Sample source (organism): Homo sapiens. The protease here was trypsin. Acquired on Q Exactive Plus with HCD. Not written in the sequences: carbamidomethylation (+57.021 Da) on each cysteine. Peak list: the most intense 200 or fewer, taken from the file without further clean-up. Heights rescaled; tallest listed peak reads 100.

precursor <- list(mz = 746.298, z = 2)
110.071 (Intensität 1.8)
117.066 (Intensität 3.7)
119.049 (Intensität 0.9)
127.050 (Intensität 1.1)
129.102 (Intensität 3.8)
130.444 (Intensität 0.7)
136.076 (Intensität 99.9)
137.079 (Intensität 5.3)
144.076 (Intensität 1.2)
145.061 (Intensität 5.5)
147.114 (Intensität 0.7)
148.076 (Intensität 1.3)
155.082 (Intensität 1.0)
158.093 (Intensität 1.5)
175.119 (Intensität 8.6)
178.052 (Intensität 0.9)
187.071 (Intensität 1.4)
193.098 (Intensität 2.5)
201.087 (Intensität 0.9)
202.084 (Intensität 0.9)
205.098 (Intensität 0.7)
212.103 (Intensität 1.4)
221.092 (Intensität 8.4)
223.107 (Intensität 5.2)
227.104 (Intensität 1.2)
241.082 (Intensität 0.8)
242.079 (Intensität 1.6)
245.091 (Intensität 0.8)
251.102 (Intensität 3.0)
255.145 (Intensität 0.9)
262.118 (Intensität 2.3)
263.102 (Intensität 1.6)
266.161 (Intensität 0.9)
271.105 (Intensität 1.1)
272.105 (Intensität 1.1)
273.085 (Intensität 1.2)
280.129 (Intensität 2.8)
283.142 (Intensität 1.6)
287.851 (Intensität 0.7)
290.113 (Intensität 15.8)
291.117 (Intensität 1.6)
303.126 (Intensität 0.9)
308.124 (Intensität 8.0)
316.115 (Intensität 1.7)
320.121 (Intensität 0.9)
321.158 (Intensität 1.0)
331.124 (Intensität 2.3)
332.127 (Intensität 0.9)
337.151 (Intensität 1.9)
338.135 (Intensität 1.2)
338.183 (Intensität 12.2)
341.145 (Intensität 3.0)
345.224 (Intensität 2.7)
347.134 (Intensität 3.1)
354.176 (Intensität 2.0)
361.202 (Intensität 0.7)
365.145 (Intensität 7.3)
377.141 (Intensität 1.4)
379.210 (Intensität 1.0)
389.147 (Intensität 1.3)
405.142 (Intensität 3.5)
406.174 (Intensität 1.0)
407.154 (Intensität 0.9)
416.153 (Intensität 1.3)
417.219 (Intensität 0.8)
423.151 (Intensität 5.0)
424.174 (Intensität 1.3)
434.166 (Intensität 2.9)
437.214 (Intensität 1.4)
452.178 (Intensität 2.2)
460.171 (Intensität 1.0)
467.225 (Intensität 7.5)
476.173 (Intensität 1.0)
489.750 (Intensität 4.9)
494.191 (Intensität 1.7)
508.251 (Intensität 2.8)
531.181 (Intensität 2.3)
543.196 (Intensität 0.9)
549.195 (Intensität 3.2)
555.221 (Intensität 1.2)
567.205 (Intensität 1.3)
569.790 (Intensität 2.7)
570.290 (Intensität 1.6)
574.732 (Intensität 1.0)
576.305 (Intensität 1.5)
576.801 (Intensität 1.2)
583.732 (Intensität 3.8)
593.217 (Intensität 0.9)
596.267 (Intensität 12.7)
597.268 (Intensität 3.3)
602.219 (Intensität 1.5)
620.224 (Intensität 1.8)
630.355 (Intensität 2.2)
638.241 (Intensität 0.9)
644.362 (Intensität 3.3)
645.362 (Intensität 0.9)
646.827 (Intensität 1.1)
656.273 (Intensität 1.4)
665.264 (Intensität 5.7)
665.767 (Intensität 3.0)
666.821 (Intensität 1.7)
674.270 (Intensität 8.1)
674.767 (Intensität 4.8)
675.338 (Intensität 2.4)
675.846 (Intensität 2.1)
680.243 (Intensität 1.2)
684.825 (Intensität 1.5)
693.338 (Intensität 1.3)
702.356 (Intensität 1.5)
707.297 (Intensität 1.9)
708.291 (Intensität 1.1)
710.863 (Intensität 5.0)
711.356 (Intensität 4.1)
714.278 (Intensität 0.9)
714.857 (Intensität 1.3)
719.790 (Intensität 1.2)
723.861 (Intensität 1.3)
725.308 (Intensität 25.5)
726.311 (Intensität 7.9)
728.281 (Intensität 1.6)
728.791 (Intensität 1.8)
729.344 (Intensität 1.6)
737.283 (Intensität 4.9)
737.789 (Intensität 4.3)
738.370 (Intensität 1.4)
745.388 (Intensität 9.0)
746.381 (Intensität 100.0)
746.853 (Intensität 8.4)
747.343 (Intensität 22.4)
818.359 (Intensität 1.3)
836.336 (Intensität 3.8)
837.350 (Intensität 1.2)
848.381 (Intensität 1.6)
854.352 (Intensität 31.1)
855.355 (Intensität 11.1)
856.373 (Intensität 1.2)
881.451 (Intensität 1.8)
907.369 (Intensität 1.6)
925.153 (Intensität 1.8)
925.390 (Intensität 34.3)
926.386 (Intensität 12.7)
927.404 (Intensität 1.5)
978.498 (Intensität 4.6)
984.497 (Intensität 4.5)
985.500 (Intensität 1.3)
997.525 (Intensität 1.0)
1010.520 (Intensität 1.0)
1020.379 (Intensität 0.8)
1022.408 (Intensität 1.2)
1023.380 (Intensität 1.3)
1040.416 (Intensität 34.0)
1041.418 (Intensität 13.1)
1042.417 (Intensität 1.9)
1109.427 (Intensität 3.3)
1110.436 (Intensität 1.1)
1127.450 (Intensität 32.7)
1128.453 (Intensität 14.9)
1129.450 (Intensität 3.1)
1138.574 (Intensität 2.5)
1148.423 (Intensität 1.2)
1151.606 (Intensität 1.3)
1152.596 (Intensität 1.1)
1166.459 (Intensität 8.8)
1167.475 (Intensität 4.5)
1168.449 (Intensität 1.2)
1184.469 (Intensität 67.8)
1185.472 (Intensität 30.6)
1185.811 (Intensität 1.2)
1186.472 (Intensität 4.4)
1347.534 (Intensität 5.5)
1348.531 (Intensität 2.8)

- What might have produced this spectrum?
  GSYGSDAEEEEYR - 99%

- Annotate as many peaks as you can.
  117.066 a(2); 127.050 b(2)-18; 136.076 imm(Y); 137.079 imm(Y) isotope; 145.061 b(2); 158.093 y(1)-17; 175.119 y(1); 187.071 int(DA); 193.098 int(YG-28); 201.087 int(AE); 221.092 int(YG); 223.107 int(SY-28); 251.102 int(SY); 280.129 a(3); 290.113 b(3)-18; 291.117 b(3)-18 isotope; 308.124 b(3); 316.115 int(DAE); 321.158 y(2)-17; 331.124 int(GSDA); 332.127 int(GSDA) isotope; 337.151 a(4); 338.183 y(2); 347.134 b(4)-18; 365.145 b(4); 423.151 int(YGSD); 434.166 b(5)-18; 452.178 b(5); 467.225 y(3); 549.195 b(6)-18; 555.221 y(9)-18^2+; 567.205 b(6); 583.732 y(10)-18^2+; 596.267 y(4); 597.268 y(4) isotope; 638.241 b(7); 665.264 y(11)-18^2+; 665.767 y(11)-18^2+ isotope; 674.270 y(11)^2+; 674.767 y(11)^2+ isotope; 707.297 y(5)-18; 725.308 y(5); 726.311 y(5) isotope; 836.336 y(6)-18; 854.352 y(6); 855.355 y(6) isotope; 925.390 y(7); 926.386 y(7) isotope; 1022.408 y(8)-18; 1040.416 y(8); 1041.418 y(8) isotope; 1042.417 y(8) 2nd isotope; 1127.450 y(9); 1128.453 y(9) isotope; 1129.450 y(9) 2nd isotope; 1166.459 y(10)-18; 1184.469 y(10); 1185.472 y(10) isotope; 1186.472 y(10) 2nd isotope; 1347.534 y(11); 1348.531 y(11) isotope

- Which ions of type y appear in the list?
  y1, y2, y3, y4, y5, y6, y7, y8, y9, y10 and y11.